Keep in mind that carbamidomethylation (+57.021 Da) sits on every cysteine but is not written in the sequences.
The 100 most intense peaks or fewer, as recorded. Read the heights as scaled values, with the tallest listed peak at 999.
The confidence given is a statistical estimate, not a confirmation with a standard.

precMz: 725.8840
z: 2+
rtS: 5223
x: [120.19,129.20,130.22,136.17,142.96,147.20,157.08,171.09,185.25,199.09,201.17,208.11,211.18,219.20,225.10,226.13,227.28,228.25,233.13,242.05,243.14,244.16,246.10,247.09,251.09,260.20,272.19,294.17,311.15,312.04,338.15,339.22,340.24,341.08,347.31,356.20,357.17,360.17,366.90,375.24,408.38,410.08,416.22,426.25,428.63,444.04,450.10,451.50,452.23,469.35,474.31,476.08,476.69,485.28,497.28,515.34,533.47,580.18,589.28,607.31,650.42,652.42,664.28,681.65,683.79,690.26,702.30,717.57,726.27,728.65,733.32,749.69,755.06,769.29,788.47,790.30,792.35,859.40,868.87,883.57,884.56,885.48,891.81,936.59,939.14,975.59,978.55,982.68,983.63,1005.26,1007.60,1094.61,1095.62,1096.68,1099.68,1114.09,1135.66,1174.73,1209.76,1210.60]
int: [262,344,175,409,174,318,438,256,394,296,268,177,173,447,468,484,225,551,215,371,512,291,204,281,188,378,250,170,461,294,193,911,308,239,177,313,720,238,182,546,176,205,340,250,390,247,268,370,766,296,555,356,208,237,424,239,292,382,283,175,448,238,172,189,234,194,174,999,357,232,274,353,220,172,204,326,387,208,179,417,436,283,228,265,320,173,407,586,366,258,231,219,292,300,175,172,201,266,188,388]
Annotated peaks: 147.20 -> y1 +K; 260.20 -> y2 +L; 375.24 -> y3 +D; 474.31 -> y4 +V; 883.57 -> y7 +DYM; 982.68 -> y8 +V; 1095.62 -> y9 +L; 243.14 -> b2 +QN; 356.20 -> b3 +L; 469.35 -> b4 +L; 129.20 -> y1-18; 225.10 -> b2-18; 226.13 -> b2-17; 338.15 -> b3-18; 339.22 -> b3-17; 452.23 -> b4-17; 136.17 -> Y immonium; 983.63 -> y8 iso1
Leading candidate: QNLLVDYMVDLK
P(correct): 0.99
PTMs: none
Intensity explained: 26%
Bond coverage: 8 of 11
Order not fixed by the main ion series: Q1-N2, D6-M8

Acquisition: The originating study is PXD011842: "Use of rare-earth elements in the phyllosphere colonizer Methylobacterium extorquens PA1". The biological material was derived from Methylorubrum extorquens PA1. Sample conditions: strain: PA1; material: bacterial cells. Enzyme used for proteolysis: trypsin. Run on Orbitrap Fusion, fragmented with HCD. Fragments were measured at unit resolution, so match them within 0.5 m/z.